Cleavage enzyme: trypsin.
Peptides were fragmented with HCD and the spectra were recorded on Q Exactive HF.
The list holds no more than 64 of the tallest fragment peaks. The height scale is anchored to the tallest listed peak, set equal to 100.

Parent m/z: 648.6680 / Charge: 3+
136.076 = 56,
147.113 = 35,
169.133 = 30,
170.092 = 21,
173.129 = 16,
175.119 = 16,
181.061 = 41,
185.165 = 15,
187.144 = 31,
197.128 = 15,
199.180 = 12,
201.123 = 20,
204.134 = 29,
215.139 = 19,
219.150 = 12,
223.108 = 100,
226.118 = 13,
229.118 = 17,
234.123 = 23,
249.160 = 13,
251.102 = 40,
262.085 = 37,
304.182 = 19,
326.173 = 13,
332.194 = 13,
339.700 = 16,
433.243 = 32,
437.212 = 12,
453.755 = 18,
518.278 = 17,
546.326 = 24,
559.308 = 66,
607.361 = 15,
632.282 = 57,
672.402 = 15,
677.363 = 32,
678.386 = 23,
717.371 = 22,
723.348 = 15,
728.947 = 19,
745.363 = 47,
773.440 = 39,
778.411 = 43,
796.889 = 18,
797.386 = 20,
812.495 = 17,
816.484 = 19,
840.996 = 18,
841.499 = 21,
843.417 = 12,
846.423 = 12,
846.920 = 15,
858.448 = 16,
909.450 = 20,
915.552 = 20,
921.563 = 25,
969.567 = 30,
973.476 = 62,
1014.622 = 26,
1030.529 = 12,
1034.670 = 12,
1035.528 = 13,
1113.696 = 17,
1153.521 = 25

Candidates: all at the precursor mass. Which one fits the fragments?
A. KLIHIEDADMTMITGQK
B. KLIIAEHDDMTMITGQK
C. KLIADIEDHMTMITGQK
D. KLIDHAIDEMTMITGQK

The peptide is KLIDHAIDEMTMITGQK (D). Matched ions (b and y): 9 for A, 9 for B, 9 for C and 14 for D.

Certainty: near certain
Annotation: 147.11 is y(1)+, 169.13 is b(3)-H2O++, 304.18 is b(5)++, 332.19 is y(3)+, 339.70 is b(6)++, 433.24 is y(4)+, 437.21 is int(IDHA), 453.76 is b(8)++, 518.28 is b(9)++, 546.33 is y(5)+, 607.36 is b(5)+, 677.36 is y(6)+, 678.39 is b(6)+, 778.41 is y(7)+, 909.45 is y(8)+, 1153.52 is y(10)+